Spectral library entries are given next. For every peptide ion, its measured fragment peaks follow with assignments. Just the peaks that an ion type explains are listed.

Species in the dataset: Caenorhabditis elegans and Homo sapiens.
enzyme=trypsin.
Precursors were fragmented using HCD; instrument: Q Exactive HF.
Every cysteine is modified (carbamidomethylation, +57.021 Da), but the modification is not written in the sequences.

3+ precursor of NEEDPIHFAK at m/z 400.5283
84.045	23 [imm(E-H2O)]
84.081	58 [imm(K-NH3)]
86.097	100 [imm(L/I)]
87.056	16 [a1]
88.040	14 [imm(D)]
101.108	8 [imm(K)]
102.056	34 [imm(E)]
110.072	35 [imm(H)]
120.081	20 [imm(F)]
129.102	75 [y1-H2O]
130.086	60 [y1-NH3]
147.113	89 [y1]
183.113	7 [y3²⁺]
200.139	11 [y2-H2O]
201.124	16 [y2-NH3]
216.098	10 [a2]
218.150	30 [y2]
227.066	9 [b2-NH3]
251.643	10 [y4²⁺]
342.130	13 [int(EDP)]
348.198	6 [y3-NH3]
356.711	37 [y6²⁺]
365.220	18 [y3]
455.214	91 [int(EDPI)]
469.740	6 [y8-H2O²⁺]
502.276	26 [y4]
615.360	8 [y5]
712.416	11 [y6]
Assignment confidence: confident, 99%

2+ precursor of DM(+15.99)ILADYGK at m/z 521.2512
84.081	39 [imm(K-NH3)]
86.097	100 [imm(L/I)]
88.040	14 [a1]
129.102	61 [y1-H2O]
130.086	34 [y1-NH3]
136.076	44 [imm(Y)]
147.113	50 [y1]
186.124	7 [y2-H2O]
187.107	7 [y2-NH3]
199.072	19 [b2-CH4SO]
204.135	29 [y2]
263.070	51 [b2]
300.157	10 [int(LAD)]
367.198	31 [y3]
376.154	8 [b3]
482.223	10 [y4]
489.237	8 [b4]
553.263	18 [y5]
666.347	20 [y6]
779.432	12 [y7]
Assignment confidence: confident, 99%

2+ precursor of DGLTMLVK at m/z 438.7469
72.081	20 [imm(V)]
74.061	4 [imm(T)]
84.081	15 [imm(K-NH3)]
86.097	100 [imm(L/I)]
88.040	9 [a1]
101.108	2 [imm(K)]
104.053	2 [imm(M)]
129.102	25 [y1-H2O]
130.087	16 [y1-NH3]
145.061	7 [a2]
147.113	33 [y1]
173.056	7 [b2]
228.173	2 [y2-H2O]
246.181	12 [y2]
258.146	3 [a3]
286.141	2 [b3]
346.180	13 [int(LTM)]
359.266	7 [y3]
490.304	5 [y4]
591.355	15 [y5]
704.445	2 [y6]
Assignment confidence: confident, 99%

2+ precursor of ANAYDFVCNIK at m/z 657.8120
120.081	16 [imm(F)]
129.103	24 [y1-H2O]
130.087	8 [y1-NH3]
136.076	100 [imm(Y)]
147.113	14 [y1]
158.092	9 [a2]
169.061	12 [b2-NH3]
186.087	50 [b2]
239.113	4 [b3-H2O]
240.098	5 [b3-NH3]
257.125	19 [b3]
260.197	4 [y2]
350.137	4 [int(AYD)]
357.215	3 [y3-NH3]
374.151	3 [int(VCN)]
374.241	5 [y3]
388.167	3 [int(CNI)]
517.243	3 [y4-NH3]
534.272	14 [y4]
633.340	7 [y5]
780.411	8 [y6]
895.436	12 [y7]
1058.501	7 [y8]
1129.534	3 [y9]
Assignment confidence: confident, 99%